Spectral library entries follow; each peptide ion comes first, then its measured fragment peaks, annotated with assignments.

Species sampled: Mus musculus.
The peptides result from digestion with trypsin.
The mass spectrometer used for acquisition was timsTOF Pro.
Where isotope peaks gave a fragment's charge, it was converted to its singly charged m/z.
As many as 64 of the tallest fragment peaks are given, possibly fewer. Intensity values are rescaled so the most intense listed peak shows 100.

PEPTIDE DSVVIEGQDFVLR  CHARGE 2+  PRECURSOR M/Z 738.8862
245.13	6;
284.12	12 "b3-H2O";
296.16	3;
298.12	3;
302.13	20 "b3";
362.18	3;
401.20	22 "b4";
412.14	3;
414.70	3;
415.22	3;
417.20	4;
441.73	3;
442.19	14;
495.75	3;
514.28	18 "b5";
528.25	4;
534.34	4 "y4";
560.19	3;
564.73	4;
571.38	3;
579.27	3;
588.32	3 "y10^2";
643.28	3;
649.36	15 "y5";
653.26	4;
656.32	4;
663.32	5;
672.48	6;
677.28	5;
686.42	4;
690.31	5;
721.59	6;
721.83	4;
736.36	3;
740.89	7;
769.21	4;
776.12	4;
777.42	10 "y6";
785.35	6;
790.37	4;
812.05	3;
814.48	3;
815.47	6;
834.45	64 "y7";
866.90	5;
901.93	5;
916.42	4;
920.51	4;
945.49	6 "y8-H2O";
963.49	100 "y8";
999.84	4;
1007.49	5;
1017.58	3;
1025.61	3;
1057.57	3;
1059.56	5 "y9-NH3";
1076.57	74 "y9";
1100.50	4;
1157.58	3;
1175.65	17 "y10";
1288.63	7;
1309.71	4;
1729.80	13;
1800.83	5
Assignment confidence: 99%

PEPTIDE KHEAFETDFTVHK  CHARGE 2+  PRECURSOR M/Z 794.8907
266.16	2 "b2";
268.11	1;
364.15	1;
379.20	1;
390.15	1;
450.22	1;
564.31	1;
602.76	1;
604.26	1;
611.24	1;
612.31	1;
614.82	1;
621.33	1;
631.35	3 "y5";
649.67	1;
658.32	1;
668.30	1;
691.33	1;
695.84	1;
699.82	1;
712.35	1;
723.36	1;
725.36	1;
728.34	1;
742.36	2 "b6";
752.28	1;
777.38	1;
778.37	1;
796.88	12;
797.34	1;
843.41	1 "b7";
845.34	1;
847.43	2 "y7";
958.42	3 "b8";
976.49	2 "y8";
1078.45	1;
1123.54	5 "y9";
1177.52	2;
1194.58	3 "y10";
1235.66	1;
1305.61	3 "b11";
1324.64	1;
1325.61	2;
1344.57	2;
1424.68	3 "b12-H2O";
1443.67	7 "y12-NH3";
1460.68	35 "y12";
1470.66	6;
1570.76	11;
1573.72	3;
1588.77	100 "parent";
1629.79	1
Assignment confidence: 99%